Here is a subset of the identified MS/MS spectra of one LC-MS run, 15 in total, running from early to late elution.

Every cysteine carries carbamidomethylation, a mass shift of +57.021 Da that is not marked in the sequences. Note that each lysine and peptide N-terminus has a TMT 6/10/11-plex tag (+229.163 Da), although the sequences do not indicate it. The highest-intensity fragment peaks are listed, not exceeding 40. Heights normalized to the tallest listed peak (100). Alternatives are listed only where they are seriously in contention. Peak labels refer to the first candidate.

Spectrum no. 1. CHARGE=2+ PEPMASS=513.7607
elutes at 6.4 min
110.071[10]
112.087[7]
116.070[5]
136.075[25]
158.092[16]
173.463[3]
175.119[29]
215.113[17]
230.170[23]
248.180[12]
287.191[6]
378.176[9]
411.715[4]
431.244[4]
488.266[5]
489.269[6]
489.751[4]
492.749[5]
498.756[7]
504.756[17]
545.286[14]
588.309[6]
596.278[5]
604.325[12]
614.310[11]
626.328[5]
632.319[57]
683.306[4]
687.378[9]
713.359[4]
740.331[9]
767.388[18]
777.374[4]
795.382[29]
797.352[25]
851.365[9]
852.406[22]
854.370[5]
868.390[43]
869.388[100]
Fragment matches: 175.119 -> y1 +R; 596.278 -> y6; 683.306 -> y7 +S; 740.331 -> y8 +G; 287.191 -> b1 +G; 431.244 -> b3 +GS; 488.266 -> b4 +G; 545.286 -> b5 +G; 632.319 -> b6 +S; 795.382 -> b7 +Y; 852.406 -> b8 +G; 158.092 -> y1-NH3; 215.113 -> y2-NH3; 378.176 -> y3-NH3; 614.310 -> b6-H2O; 777.374 -> b7-H2O; 604.325 -> a6; 767.388 -> a7; 504.756 -> p-H2O^2+; 112.087 -> Imm-R-NH3; 136.075 -> Imm-Y; 230.170 -> intact tag
Peptide call: GGSGGSYGR (confidence 0.99)
Monoisotopic mass: 1025.5093 Da
Bond coverage: 8 of 8
From protein: Keratin, type I cytoskeletal 9 (KRT9, P35527)
Order not shown by the fragments: none

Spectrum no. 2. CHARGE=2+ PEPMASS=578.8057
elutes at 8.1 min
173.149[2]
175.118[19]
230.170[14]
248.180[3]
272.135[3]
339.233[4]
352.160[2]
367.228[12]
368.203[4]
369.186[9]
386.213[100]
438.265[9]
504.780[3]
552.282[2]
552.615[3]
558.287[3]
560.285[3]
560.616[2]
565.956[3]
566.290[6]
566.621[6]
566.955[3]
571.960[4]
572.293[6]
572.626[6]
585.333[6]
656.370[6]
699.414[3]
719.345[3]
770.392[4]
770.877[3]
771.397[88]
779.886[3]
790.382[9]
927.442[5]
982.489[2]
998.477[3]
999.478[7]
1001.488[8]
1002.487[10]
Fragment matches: 175.118 -> y1 +R; 386.213 -> y3 +PN; 719.345 -> y6 +FAD; 790.382 -> y7 +A; 367.228 -> b1 +H; 438.265 -> b2 +A; 585.333 -> b3 +F; 656.370 -> b4 +A; 771.397 -> b5 +D; 982.489 -> b7 +PN; 272.135 -> y2-NH3; 368.203 -> y3-H2O; 369.186 -> y3-NH3; 339.233 -> a1; 230.170 -> intact tag
Peptide call: HAFADPNR (confidence 0.99)
Monoisotopic mass: 1155.5988 Da
Bond coverage: 6 of 7
From protein: Acetyl-coenzyme A synthetase (CTHT_0004420, G0RZW2)
Order not shown by the fragments: P6-N7

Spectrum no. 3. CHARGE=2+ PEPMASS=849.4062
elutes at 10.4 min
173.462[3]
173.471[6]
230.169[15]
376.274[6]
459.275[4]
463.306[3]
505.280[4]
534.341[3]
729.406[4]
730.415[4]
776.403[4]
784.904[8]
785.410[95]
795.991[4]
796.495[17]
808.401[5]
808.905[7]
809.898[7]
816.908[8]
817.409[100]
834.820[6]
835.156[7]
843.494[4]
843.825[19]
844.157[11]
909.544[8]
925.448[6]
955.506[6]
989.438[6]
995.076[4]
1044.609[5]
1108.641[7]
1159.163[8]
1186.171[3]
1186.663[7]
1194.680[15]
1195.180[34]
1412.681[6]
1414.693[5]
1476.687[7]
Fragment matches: 376.274 -> y1 +K; 463.306 -> y2 +S; 534.341 -> y3 +A; 505.280 -> a3; 817.409 -> p-CH4SO^2+; 230.169 -> intact tag
Peptide call: DTSM(ox)SSYM(ox)ASK (confidence 0.90)
Monoisotopic mass: 1696.8054 Da
Bond coverage: 3 of 10
From protein: Heat shock protein hsp90-like protein (CTHT_0068330, G0SH15)
Order not shown by the fragments: D1-M8

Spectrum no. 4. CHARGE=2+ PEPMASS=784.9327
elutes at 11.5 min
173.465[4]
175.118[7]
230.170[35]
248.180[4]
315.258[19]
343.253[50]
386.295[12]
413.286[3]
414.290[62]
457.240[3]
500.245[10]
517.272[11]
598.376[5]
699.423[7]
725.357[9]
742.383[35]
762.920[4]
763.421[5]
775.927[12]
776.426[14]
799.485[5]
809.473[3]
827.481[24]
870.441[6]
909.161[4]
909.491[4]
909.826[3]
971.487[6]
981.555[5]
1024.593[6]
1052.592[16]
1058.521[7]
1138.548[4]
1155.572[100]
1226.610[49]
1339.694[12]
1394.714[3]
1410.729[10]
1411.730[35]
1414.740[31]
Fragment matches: 175.118 -> y1 +R; 517.272 -> y5; 742.383 -> y8 +PGA; 870.441 -> y9 +Q; 971.487 -> y10 +T; 1058.521 -> y11 +S; 1155.572 -> y12 +P; 1226.610 -> y13 +A; 343.253 -> b1 +L; 414.290 -> b2 +A; 598.376 -> b4 +PS; 699.423 -> b5 +T; 827.481 -> b6 +Q; 981.555 -> b8 +PG; 1052.592 -> b9 +A; 500.245 -> y5-NH3; 725.357 -> y8-NH3; 1138.548 -> y12-NH3; 809.473 -> b6-H2O; 315.258 -> a1; 386.295 -> a2; 799.485 -> a6; 1024.593 -> a9; 775.927 -> p-H2O^2+; 776.426 -> p-NH3^2+; 230.170 -> intact tag
Peptide call: LAPSTQPGAPASSR (confidence 0.99)
Monoisotopic mass: 1567.8521 Da
Bond coverage: 9 of 13
From protein: Peptidyl-tRNA hydrolase-like protein (CTHT_0015900, G0S241)
Order not shown by the fragments: P7-G8, P10-S13

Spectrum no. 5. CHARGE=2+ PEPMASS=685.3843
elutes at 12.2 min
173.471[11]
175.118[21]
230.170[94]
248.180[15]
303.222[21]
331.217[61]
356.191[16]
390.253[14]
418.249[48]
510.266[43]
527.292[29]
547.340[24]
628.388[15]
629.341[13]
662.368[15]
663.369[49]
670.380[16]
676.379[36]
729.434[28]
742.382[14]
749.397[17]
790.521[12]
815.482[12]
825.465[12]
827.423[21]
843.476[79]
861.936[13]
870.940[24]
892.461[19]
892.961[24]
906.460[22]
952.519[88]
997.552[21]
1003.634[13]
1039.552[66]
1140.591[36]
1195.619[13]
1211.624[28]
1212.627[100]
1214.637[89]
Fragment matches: 175.118 -> y1 +R; 527.292 -> y5; 742.382 -> y7 +TN; 952.519 -> y9 +PL; 1039.552 -> y10 +S; 331.217 -> b1 +T; 418.249 -> b2 +S; 628.388 -> b4 +PL; 729.434 -> b5 +T; 843.476 -> b6 +N; 997.552 -> b8 +PG; 356.191 -> y3-NH3; 510.266 -> y5-NH3; 825.465 -> b6-H2O; 303.222 -> a1; 390.253 -> a2; 815.482 -> a6; 676.379 -> p-H2O^2+; 230.170 -> intact tag
Peptide call: TSPLTNPGPTR (confidence 0.99)
Monoisotopic mass: 1368.7564 Da
Bond coverage: 7 of 10
From protein: Uncharacterized protein (CTHT_0014990, G0S1V7)
Order not shown by the fragments: P3-L4, P7-G8, P9-T10

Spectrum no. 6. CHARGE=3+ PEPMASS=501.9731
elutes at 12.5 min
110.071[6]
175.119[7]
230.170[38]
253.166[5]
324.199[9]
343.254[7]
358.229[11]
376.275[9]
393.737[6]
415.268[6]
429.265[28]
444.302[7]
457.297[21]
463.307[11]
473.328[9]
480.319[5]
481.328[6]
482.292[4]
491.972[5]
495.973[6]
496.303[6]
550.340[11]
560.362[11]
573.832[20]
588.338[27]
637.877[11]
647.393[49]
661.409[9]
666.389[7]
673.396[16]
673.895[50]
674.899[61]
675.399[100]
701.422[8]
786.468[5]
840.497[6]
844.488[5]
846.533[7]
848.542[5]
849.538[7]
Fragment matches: 376.275 -> y1 +K; 463.307 -> y2 +S; 550.340 -> y3 +S; 647.393 -> y4 +P; 324.199 -> y4^2+; 358.229 -> b1 +Q; 457.297 -> b2 +V; 588.338 -> b3 +M; 701.422 -> b4 +I; 429.265 -> b5^2+ +R; 786.468 -> y5-NH3; 393.737 -> y5-NH3^2+; 840.497 -> b5-NH3; 495.973 -> p-H2O^3+; 496.303 -> p-NH3^3+; 230.170 -> intact tag
Peptide call: QVMIRPSSK (confidence 0.99)
Monoisotopic mass: 1502.9009 Da
Bond coverage: 8 of 8
From protein: 40S ribosomal protein S22-like protein (CTHT_0070090, G0SHI0)
Order not shown by the fragments: none

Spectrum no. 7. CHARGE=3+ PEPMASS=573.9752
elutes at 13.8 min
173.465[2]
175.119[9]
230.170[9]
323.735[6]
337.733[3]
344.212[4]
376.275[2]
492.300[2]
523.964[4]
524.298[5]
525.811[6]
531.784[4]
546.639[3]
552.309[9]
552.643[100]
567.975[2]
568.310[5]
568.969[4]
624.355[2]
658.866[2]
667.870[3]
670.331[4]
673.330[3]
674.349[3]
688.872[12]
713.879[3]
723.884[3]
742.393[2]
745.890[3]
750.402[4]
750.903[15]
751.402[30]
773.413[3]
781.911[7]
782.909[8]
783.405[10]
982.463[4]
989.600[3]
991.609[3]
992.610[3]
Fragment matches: 175.119 -> y1 +R; 673.330 -> y5; 337.733 -> b2^2+ +SK; 524.298 -> b5^2+ +PM(ox)E; 982.463 -> y8-CH4SO; 552.643 -> p-CH4SO^3+; 567.975 -> p-H2O^3+; 230.170 -> intact tag; 568.310 -> p-H2O^3+ M+1
Peptide call: SKPM(ox)EYTSFR (confidence 0.90)
Monoisotopic mass: 1718.9067 Da
Bond coverage: 3 of 9
From protein: Indoleamine 2,3-dioxygenase-like protein (CTHT_0051700, G0SDG5)
Order not shown by the fragments: S1-K2, P3-E5, Y6-F9

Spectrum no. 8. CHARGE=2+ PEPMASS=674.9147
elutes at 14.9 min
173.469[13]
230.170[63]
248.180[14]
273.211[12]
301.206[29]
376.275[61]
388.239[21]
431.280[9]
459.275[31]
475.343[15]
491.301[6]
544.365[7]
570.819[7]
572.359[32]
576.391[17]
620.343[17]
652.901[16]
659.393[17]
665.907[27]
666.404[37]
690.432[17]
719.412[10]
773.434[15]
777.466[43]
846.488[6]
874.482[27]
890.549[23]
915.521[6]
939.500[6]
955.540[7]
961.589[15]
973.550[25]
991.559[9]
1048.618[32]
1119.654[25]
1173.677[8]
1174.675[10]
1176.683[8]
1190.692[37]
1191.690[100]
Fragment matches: 376.275 -> y1 +K; 475.343 -> y2 +V; 576.391 -> y3 +T; 690.432 -> y4 +N; 777.466 -> y5 +S; 890.549 -> y6 +L; 961.589 -> y7 +A; 1048.618 -> y8 +S; 301.206 -> b1 +A; 388.239 -> b2 +S; 459.275 -> b3 +A; 572.359 -> b4 +L; 659.393 -> b5 +S; 773.434 -> b6 +N; 874.482 -> b7 +T; 973.550 -> b8 +V; 955.540 -> b8-H2O; 273.211 -> a1; 431.280 -> a3; 544.365 -> a4; 846.488 -> a7; 665.907 -> p-H2O^2+; 666.404 -> p-NH3^2+; 230.170 -> intact tag
Peptide call: ASALSNTVK (confidence 0.99)
Monoisotopic mass: 1347.8128 Da
Bond coverage: 8 of 8
From protein: Proliferating cell nuclear antigen (CTHT_0061010, G0SF70)
Order not shown by the fragments: none

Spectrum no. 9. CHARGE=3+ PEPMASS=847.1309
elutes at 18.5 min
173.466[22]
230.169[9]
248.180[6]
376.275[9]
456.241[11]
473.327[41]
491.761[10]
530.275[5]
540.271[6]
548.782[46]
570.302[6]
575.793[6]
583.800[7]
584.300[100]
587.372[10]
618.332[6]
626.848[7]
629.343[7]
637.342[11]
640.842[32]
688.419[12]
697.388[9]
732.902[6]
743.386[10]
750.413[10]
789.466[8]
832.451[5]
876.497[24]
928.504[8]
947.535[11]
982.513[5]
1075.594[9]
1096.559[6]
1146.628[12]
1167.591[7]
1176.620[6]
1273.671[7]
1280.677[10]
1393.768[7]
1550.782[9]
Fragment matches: 376.275 -> y1 +K; 473.327 -> y2 +P; 587.372 -> y3 +N; 688.419 -> y4 +T; 789.466 -> y5 +T; 876.497 -> y6 +S; 947.535 -> y7 +A; 1075.594 -> y8 +Q; 1146.628 -> y9 +A; 456.241 -> b6^2+; 982.513 -> b7 +A; 491.761 -> b7^2+; 1096.559 -> b8 +N; 548.782 -> b8^2+; 1167.591 -> b9 +A; 584.300 -> b9^2+; 1280.677 -> b10 +L; 640.842 -> b10^2+; 1393.768 -> b11 +I; 697.388 -> b11^2+; 732.902 -> b12^2+ +A; 832.451 -> b14^2+ +QA; 540.271 -> b8-NH3^2+; 575.793 -> b9-NH3^2+; 230.169 -> intact tag
Peptide call: VSHQTEANALIAQASTTNPK (confidence 0.99)
Monoisotopic mass: 2538.3808 Da
Bond coverage: 14 of 19
From protein: Peptide hydrolase (CTHT_0046490, G0S9N1)
Order not shown by the fragments: V1-E6

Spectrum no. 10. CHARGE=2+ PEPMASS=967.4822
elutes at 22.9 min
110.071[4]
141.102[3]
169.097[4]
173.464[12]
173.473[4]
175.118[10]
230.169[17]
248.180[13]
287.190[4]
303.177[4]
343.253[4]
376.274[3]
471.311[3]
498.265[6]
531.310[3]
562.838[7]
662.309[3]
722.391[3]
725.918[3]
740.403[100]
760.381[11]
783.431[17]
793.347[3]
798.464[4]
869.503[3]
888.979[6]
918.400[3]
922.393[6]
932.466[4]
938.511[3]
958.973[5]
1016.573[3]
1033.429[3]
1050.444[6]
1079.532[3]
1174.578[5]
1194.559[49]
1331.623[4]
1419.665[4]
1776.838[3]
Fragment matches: 175.118 -> y1 +R; 740.403 -> y7; 1174.578 -> y11; 287.190 -> b1 +G; 531.310 -> b3 +PF; 760.381 -> b6 +GGD; 932.466 -> b8 +AT; 1079.532 -> b9 +F; 1194.559 -> b10 +D; 1419.665 -> b12 +PQ; 498.265 -> y5-NH3; 722.391 -> y7-H2O; 958.973 -> p-NH3^2+; 230.169 -> intact tag
Peptide call: GPFGGDATFDPQPSGVR (confidence 0.99)
Monoisotopic mass: 1932.9533 Da
Bond coverage: 8 of 16
From protein: cAMP-dependent protein kinase regulatory subunit (CTHT_0052350, G0SDM9)
Order not shown by the fragments: P2-F3, G4-D6, A7-T8, P11-Q12, P13-V16

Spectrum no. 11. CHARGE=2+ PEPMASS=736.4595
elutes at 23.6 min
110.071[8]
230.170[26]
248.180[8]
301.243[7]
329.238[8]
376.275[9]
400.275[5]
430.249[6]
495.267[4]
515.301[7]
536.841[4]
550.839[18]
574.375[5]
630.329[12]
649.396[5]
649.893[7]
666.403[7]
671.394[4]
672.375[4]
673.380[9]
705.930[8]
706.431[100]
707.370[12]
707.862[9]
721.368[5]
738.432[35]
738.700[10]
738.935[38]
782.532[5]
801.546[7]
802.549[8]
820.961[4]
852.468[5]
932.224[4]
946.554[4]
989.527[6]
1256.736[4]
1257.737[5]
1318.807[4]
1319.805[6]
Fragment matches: 376.275 -> y1 +K; 430.249 -> b2 +AE; 672.375 -> b4 +IE; 782.532 -> y5-H2O; 230.170 -> intact tag
Peptide call: AEIEPITIK (confidence 0.90)
Monoisotopic mass: 1470.9063 Da
Bond coverage: 3 of 8
From protein: 1,3-beta-glucanosyltransferase (CTHT_0035460, G0S6S8)
Order not shown by the fragments: A1-E2, I3-E4, P5-I8

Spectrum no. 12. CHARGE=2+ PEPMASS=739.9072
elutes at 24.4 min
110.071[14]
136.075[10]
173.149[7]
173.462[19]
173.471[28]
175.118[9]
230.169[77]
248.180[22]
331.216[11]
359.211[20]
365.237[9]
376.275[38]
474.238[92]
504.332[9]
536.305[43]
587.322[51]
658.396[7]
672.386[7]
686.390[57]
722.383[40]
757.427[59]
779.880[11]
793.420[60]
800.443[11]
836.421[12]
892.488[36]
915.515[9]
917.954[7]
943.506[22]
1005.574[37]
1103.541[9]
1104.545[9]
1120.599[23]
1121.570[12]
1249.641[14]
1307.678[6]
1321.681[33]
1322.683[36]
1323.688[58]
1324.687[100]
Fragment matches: 376.275 -> y1 +K; 536.305 -> y2 +C; 722.383 -> y3 +W; 793.420 -> y4 +A; 892.488 -> y5 +V; 1005.574 -> y6 +I; 1120.599 -> y7 +D; 359.211 -> b1 +E; 474.238 -> b2 +D; 587.322 -> b3 +I; 686.390 -> b4 +V; 757.427 -> b5 +A; 943.506 -> b6 +W; 1103.541 -> b7 +C; 331.216 -> a1; 658.396 -> a4; 915.515 -> a6; 230.169 -> intact tag; 1104.545 -> b7 M+1
Peptide call: EDIVAWCK (confidence 0.99)
Monoisotopic mass: 1477.8005 Da
Bond coverage: 7 of 7
From protein: Aldo-keto reductase-like protein (CTHT_0071880, G0SFR8)
Order not shown by the fragments: none

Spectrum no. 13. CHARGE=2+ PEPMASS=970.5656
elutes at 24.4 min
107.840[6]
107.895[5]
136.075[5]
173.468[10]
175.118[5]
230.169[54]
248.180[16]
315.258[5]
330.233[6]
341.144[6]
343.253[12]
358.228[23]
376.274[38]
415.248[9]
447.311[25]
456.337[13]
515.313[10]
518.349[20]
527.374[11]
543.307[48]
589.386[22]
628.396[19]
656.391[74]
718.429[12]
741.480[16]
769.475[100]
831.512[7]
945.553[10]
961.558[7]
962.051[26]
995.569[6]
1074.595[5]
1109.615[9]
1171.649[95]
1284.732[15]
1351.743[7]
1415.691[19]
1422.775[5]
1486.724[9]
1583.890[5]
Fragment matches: 376.274 -> y1 +K; 447.311 -> y2 +A; 518.349 -> y3 +A; 589.386 -> y4 +A; 718.429 -> y5 +E; 831.512 -> y6 +L; 945.553 -> y7 +N; 1074.595 -> y8 +E; 1171.649 -> y9 +P; 1284.732 -> y10 +L; 358.228 -> b1 +Q; 415.248 -> b2 +G; 543.307 -> b3 +Q; 656.391 -> b4 +L; 769.475 -> b5 +L; 995.569 -> b7 +PE; 1109.615 -> b8 +N; 1351.743 -> b10 +LE; 1422.775 -> b11 +A; 330.233 -> a1; 515.313 -> a3; 628.396 -> a4; 741.480 -> a5; 961.558 -> p-H2O^2+; 962.051 -> p-NH3^2+; 341.144 -> int PEN; 230.169 -> intact tag
Peptide call: QGQLLPENLEAAAK (confidence 0.99)
Monoisotopic mass: 1939.1144 Da
Bond coverage: 13 of 13
From protein: S-formylglutathione hydrolase (CTHT_0070110, G0SHI2)
Order not shown by the fragments: none

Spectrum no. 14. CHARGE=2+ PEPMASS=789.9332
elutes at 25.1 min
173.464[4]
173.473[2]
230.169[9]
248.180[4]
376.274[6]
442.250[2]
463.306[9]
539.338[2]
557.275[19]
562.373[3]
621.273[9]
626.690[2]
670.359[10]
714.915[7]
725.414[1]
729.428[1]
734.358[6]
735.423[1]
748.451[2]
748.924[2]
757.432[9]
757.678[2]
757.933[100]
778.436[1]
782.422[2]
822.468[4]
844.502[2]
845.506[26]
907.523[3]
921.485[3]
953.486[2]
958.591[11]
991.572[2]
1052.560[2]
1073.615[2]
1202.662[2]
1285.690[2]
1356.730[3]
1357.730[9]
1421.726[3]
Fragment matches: 376.274 -> y1 +K; 463.306 -> y2 +S; 562.373 -> y3 +V; 748.451 -> y4 +W; 845.506 -> y5 +P; 958.591 -> y6 +I; 1073.615 -> y7 +D; 1202.662 -> y8 +E; 621.273 -> b3 +M(ox)ED; 734.358 -> b4 +I; 442.250 -> b2-CH4SO; 557.275 -> b3-CH4SO; 670.359 -> b4-CH4SO; 953.486 -> b6-CH4SO; 1052.560 -> b7-CH4SO; 757.933 -> p-CH4SO^2+; 230.169 -> intact tag
Peptide call: M(ox)EDIPWVSK (confidence 0.99)
Monoisotopic mass: 1577.8529 Da
Bond coverage: 8 of 8
From protein: Xylosidase-like protein (CTHT_0011440, G0S0W1)
Order not shown by the fragments: none

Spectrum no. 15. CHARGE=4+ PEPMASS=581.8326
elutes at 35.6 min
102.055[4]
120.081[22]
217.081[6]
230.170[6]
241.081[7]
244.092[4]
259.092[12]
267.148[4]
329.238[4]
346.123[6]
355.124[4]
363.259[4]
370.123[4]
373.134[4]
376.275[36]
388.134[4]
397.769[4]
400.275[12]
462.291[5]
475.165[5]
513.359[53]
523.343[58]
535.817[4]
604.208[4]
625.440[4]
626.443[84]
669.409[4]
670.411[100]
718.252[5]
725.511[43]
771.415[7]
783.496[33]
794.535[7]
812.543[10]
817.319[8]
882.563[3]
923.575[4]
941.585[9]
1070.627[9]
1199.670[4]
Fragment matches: 376.275 -> y1 +K; 523.343 -> y2 +F; 670.411 -> y3 +F; 783.496 -> y4 +I; 882.563 -> y5 +V; 329.238 -> b1 +V; 400.275 -> b2 +A; 513.359 -> b3 +L; 626.443 -> b4 +L; 725.511 -> b5 +V; 812.543 -> b6 +S; 941.585 -> b7 +E; 1070.627 -> b8 +E; 1199.670 -> b9 +E; 794.535 -> b6-H2O; 923.575 -> b7-H2O; 217.081 -> int SE; 241.081 -> int EE-H2O; 244.092 -> int EN; 259.092 -> int EE; 346.123 -> int SEE; 355.124 -> int EEN-H2O; 370.123 -> int EEE-H2O; 373.134 -> int EEN; 388.134 -> int EEE; 475.165 -> int SEEE; 102.055 -> Imm-E; 120.081 -> Imm-F; 230.170 -> intact tag
Peptide call: VALLVSEEEENVIFFK (confidence 0.99)
Monoisotopic mass: 2323.3081 Da
Bond coverage: 14 of 15
From protein: Fructose-1,6-bisphosphatase (CTHT_0042460, G0SAJ0)
Order not shown by the fragments: E10-N11

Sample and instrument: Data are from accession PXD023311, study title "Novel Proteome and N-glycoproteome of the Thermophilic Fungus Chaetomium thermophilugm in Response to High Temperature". Organism: Thermochaetoides thermophila. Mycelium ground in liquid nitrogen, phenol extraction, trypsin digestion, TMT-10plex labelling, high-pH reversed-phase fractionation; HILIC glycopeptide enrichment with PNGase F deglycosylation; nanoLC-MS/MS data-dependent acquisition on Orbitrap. Digestion enzyme: trypsin. Acquired on Q Exactive Plus with HCD.